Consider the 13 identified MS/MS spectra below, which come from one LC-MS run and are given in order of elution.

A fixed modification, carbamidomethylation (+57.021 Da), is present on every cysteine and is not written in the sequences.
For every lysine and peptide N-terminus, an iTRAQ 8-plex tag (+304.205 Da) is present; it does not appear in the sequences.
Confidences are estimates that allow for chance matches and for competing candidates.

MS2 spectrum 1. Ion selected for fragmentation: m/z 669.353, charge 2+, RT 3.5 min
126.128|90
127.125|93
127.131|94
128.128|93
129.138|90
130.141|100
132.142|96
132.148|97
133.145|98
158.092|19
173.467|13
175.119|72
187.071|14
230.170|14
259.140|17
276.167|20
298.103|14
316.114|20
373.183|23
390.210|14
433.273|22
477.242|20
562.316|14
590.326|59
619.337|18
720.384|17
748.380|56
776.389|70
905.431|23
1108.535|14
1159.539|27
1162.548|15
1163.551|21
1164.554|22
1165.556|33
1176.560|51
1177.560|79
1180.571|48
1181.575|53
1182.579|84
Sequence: QEGELSNTR (99%)
From protein: Serine/arginine (SR)-type shuttling mRNA binding protein NPL3 (NPL3, Q01560)
Location: 118-126
Neutral mass: 1336.691 Da
Matched peaks:
  175.119 y1
  276.167 y2
  390.210 y3
  477.242 y4
  590.326 y5
  776.389 y7
  905.431 y8
  433.273 b1
  562.316 b2
  619.337 b3
  748.380 b4
  158.092 y1-NH3
  259.140 y2-NH3
  373.183 y3-NH3
  720.384 a4
  298.103 EGE-H2O internal
  316.114 EGE internal

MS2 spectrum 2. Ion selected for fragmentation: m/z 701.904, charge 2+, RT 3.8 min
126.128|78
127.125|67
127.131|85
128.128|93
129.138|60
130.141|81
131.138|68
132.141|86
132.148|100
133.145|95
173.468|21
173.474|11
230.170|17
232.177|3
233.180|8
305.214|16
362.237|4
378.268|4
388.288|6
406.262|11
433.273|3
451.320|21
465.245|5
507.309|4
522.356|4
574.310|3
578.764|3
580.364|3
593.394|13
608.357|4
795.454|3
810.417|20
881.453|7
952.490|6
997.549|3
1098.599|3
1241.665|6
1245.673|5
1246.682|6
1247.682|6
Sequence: TTTSDAAK (90%)
From protein: Flavoprotein-like protein YCP4 (YCP4, P25349)
Location: 214-221
Neutral mass: 1401.793 Da
Matched peaks:
  451.320 y1
  522.356 y2
  593.394 y3
  795.454 y5
  997.549 y7
  406.262 b1
  507.309 b2
  608.357 b3
  810.417 b5
  881.453 b6
  952.490 b7
  378.268 a1
  580.364 a3
  305.214 intact tag

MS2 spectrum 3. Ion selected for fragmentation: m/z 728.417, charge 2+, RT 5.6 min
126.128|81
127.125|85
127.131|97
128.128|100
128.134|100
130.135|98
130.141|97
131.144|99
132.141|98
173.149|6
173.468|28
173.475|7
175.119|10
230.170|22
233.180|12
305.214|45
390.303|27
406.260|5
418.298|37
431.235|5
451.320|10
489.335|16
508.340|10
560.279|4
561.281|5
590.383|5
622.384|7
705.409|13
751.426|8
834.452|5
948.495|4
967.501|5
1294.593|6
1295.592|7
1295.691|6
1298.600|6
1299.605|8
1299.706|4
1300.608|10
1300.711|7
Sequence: IATDENGK (90%)
From protein: Polyadenylate-binding protein, cytoplasmic and nuclear (PAB1, P04147)
Location: 157-164
Neutral mass: 1454.819 Da
Matched peaks:
  451.320 y1
  508.340 y2
  622.384 y3
  751.426 y4
  967.501 y6
  418.298 b1
  489.335 b2
  590.383 b3
  705.409 b4
  834.452 b5
  948.495 b6
  390.303 a1
  305.214 intact tag

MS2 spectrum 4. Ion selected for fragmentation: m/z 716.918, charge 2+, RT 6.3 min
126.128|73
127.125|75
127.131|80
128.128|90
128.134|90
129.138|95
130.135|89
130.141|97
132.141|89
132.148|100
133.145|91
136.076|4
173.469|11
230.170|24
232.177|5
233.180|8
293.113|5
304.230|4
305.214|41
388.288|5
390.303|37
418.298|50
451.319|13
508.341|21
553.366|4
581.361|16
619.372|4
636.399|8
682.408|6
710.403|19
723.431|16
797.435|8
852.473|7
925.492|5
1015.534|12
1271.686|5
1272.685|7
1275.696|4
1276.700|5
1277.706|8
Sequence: IYESQGK (99%)
From protein: Glucose-6-phosphate isomerase (PGI1, P12709)
Location: 24-30
Neutral mass: 1431.821 Da
Matched peaks:
  451.319 y1
  508.341 y2
  636.399 y3
  723.431 y4
  852.473 y5
  1015.534 y6
  418.298 b1
  581.361 b2
  710.403 b3
  797.435 b4
  925.492 b5
  619.372 y3-NH3
  390.303 a1
  553.366 a2
  682.408 a3
  136.076 immonium Y
  305.214 intact tag

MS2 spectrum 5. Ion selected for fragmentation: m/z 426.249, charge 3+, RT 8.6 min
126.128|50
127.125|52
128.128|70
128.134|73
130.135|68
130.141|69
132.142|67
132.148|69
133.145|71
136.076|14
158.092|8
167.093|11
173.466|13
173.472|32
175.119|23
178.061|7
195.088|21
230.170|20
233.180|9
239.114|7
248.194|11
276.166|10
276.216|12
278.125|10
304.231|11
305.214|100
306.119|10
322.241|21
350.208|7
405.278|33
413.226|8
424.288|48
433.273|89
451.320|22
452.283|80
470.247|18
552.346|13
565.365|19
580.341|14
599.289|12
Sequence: FILEGHTR (99%)
From protein: Coatomer subunit alpha (COP1, P53622)
Location: 203-210
Neutral mass: 1275.725 Da
Matched peaks:
  175.119 y1
  276.166 y2
  413.226 y3
  470.247 y4
  599.289 y5
  452.283 b1
  565.365 b2
  158.092 y1-NH3
  424.288 a1
  305.214 intact tag

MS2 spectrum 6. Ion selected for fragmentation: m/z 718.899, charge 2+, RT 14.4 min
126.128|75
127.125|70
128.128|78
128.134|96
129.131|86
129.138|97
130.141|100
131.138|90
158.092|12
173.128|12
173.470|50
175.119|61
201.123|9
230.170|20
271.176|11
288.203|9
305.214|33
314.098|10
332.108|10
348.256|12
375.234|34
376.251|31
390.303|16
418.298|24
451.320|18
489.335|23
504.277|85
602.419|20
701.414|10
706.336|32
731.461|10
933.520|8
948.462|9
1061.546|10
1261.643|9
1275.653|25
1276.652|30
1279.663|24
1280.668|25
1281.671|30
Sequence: ALLESDESLR (99%)
From protein: Exportin-1 (CRM1, P30822)
Location: 328-337
Neutral mass: 1435.783 Da
Matched peaks:
  175.119 y1
  288.203 y2
  375.234 y3
  504.277 y4
  706.336 y6
  948.462 y8
  1061.546 y9
  376.251 b1
  489.335 b2
  602.419 b3
  731.461 b4
  933.520 b6
  158.092 y1-NH3
  271.176 y2-NH3
  348.256 a1
  314.098 ESD-H2O internal
  332.108 ESD internal
  305.214 intact tag

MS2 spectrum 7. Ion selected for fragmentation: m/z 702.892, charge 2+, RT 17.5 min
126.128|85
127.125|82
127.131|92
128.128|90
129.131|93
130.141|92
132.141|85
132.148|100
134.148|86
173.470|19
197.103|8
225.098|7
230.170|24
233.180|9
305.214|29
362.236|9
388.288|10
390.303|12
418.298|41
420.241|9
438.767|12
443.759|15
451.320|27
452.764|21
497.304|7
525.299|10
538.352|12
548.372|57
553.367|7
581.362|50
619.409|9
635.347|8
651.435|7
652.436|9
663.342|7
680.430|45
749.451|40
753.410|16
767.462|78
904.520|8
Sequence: DGWFGSK (90%)
From protein: Uncharacterized protein YPR148C (YPR148C, Q06523)
Location: 120-126
Neutral mass: 1403.769 Da
Matched peaks:
  451.320 y1
  538.352 y2
  420.241 b1
  663.342 b3
  635.347 a3
  305.214 intact tag

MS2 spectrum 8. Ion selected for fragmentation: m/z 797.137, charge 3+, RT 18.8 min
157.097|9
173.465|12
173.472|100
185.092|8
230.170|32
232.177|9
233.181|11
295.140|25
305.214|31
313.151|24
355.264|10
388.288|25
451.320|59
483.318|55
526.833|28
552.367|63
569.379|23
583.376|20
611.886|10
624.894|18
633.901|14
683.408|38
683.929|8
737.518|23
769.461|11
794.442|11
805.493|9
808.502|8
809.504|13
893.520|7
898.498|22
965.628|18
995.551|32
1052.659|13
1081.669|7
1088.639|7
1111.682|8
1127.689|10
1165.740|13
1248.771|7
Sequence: KLDSLTQPSQMTK (99%)
From protein: DNA-directed RNA polymerase I subunit RPA49 (RPA49, Q01080)
Location: 246-258
Neutral mass: 2388.389 Da
Matched peaks:
  451.320 y1
  552.367 y2
  683.408 y3
  898.498 y5
  995.551 y6
  737.518 b1
  965.628 b3
  483.318 b3²⁺
  1052.659 b4
  526.833 b4²⁺
  1165.740 b5
  583.376 b5²⁺
  633.901 b6²⁺
  794.442 y4-NH3
  1248.771 b6-H2O
  624.894 b6-H2O²⁺
  157.097 PS-CO internal
  185.092 PS internal
  295.140 QPS-H2O internal
  313.151 QPS internal
  305.214 intact tag

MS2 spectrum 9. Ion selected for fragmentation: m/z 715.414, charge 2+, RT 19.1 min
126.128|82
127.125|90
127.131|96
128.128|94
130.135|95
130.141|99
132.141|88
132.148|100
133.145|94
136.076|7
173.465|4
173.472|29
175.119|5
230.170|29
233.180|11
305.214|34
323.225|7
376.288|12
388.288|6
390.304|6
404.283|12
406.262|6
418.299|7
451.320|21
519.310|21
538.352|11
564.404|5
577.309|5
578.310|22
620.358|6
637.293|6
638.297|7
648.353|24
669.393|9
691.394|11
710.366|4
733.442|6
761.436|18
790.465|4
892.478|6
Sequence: VDELMSK (90%)
From protein: Vacuolar protein-sorting-associated protein 46 (DID2, P69771)
Location: 153-159
Neutral mass: 1428.813 Da
Matched peaks:
  451.320 y1
  538.352 y2
  669.393 y3
  404.283 b1
  519.310 b2
  648.353 b3
  761.436 b4
  892.478 b5
  376.288 a1
  620.358 a3
  733.442 a4
  305.214 intact tag

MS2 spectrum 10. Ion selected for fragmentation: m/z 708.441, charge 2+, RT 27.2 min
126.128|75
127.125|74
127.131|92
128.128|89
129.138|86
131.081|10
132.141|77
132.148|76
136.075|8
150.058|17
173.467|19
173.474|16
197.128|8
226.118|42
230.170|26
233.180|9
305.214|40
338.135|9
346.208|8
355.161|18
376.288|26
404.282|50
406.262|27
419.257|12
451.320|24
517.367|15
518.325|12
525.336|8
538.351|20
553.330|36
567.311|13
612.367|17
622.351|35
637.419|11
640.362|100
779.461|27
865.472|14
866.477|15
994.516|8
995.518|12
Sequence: VLFDVSK (90%)
From protein: ATP synthase subunit 4, mitochondrial (ATP4, P05626)
Location: 157-163
Neutral mass: 1414.867 Da
Matched peaks:
  451.320 y1
  538.351 y2
  637.419 y3
  404.282 b1
  517.367 b2
  779.461 b4
  376.288 a1
  305.214 intact tag

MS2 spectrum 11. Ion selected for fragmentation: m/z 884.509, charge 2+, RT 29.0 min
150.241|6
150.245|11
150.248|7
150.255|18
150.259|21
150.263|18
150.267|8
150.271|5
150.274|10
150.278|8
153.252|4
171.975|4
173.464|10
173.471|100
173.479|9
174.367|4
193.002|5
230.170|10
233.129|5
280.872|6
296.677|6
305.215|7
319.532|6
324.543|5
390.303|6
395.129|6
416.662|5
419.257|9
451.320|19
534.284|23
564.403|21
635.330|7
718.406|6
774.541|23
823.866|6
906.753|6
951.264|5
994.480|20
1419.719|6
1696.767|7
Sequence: NDTPFDPILK (99%)
From protein: N-terminal acetyltransferase A complex subunit NAT1 (NAT1, P12945)
Location: 761-770
Neutral mass: 1767.003 Da
Matched peaks:
  451.320 y1
  564.403 y2
  774.541 y4
  419.257 b1
  534.284 b2
  635.330 b3
  994.480 b6
  305.215 intact tag

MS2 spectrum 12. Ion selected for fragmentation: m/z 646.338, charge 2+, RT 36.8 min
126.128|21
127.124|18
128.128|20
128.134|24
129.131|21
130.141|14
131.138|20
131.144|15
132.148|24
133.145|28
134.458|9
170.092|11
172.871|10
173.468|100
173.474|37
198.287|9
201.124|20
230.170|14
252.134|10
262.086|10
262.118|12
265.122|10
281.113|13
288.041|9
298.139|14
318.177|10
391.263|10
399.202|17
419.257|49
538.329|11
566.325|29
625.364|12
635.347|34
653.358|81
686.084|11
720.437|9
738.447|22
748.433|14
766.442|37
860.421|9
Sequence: NFSLFNM[Oxidation]V (99%)
From protein: Actin-related protein 3 (ARP3, P47117)
Location: 442-449
Neutral mass: 1290.661 Da
Matched peaks:
  265.122 y2
  419.257 b1
  566.325 b2
  653.358 b3
  766.442 b4
  201.124 y2-CH4SO
  635.347 b3-H2O
  748.433 b4-H2O
  391.263 a1
  538.329 a2
  625.364 a3
  738.447 a4

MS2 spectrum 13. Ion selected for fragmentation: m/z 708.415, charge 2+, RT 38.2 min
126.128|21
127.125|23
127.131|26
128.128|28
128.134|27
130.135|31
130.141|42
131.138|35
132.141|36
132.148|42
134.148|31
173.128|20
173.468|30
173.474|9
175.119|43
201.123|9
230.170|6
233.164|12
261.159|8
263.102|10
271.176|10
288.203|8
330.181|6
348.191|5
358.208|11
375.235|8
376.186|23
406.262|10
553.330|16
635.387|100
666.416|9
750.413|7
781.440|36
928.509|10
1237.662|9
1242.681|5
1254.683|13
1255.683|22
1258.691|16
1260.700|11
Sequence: TFIDFLSIR (99%)
From protein: Ribosomal RNA-processing protein 12 (RRP12, Q12754)
Location: 417-425
Neutral mass: 1414.815 Da
Matched peaks:
  175.119 y1
  288.203 y2
  375.235 y3
  635.387 y5
  750.413 y6
  406.262 b1
  553.330 b2
  666.416 b3
  781.440 b4
  928.509 b5
  271.176 y2-NH3
  358.208 y3-NH3
  330.181 FLS-H2O internal
  348.191 FLS internal
  376.186 FID internal

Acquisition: Species sampled: Saccharomyces cerevisiae. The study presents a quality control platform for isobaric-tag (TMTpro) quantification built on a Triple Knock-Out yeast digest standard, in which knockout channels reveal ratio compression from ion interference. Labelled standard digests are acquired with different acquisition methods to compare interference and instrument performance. Cleavage enzyme: trypsin. Precursor fragmentation: HCD.